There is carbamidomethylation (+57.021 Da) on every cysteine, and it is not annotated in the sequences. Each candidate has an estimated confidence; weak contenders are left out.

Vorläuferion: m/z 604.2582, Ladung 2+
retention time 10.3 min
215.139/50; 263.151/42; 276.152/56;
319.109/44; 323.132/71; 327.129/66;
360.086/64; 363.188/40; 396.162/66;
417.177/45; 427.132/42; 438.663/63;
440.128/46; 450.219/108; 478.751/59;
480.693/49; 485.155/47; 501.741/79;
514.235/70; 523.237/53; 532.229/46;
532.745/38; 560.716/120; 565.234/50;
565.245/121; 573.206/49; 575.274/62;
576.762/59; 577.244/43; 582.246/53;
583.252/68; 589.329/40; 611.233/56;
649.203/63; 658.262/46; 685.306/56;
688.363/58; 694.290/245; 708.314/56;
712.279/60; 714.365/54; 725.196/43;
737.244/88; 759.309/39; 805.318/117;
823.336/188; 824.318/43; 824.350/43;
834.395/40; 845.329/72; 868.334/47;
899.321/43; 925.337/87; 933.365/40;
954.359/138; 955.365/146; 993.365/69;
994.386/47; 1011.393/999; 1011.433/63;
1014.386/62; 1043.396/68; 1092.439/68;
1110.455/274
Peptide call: PVGMEEDSSEK, probability 0.99
Modified residues: none
Chemical formula: C48H78N12O22S
Calculated mass: 1206.5074 Da
Backbone bonds with an ion: 9 of 10
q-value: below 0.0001
Protein: Brefeldin A-inhibited guanine nucleotide-exchange protein 2 (ARFGEF2, Q9Y6D5)
Residues: 1491-1501
Organism: Homo sapiens
Precursor neutral mass: 1206.502 Da
Order taken from the database: E10-K11
Fragment matches: y2 = 276.152 | y3 = 363.188 | int VGME = 417.177 | y4 = 450.219 | b5 = 514.235 | y5 = 565.245 | y6 = 694.290 | y7-H2O = 805.318 | y7 = 823.336 | b8 = 845.329 | y8 = 954.359 | y8 isotope = 955.365 | y9-H2O = 993.365 | y9-NH3 = 994.386 | y9 = 1011.393 | b10-H2O = 1043.396 | y10-H2O = 1092.439 | y10 = 1110.455

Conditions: The sample was prepared from Homo sapiens. Tissue ground under liquid nitrogen, lysed, TCA precipitated, trypsin digested; phosphopeptides enriched by IMAC; nanoElute reversed-phase gradient, timsTOF Pro in PASEF mode. The sample: material: esophagogastric junction tissue. The peptides result from digestion with trypsin.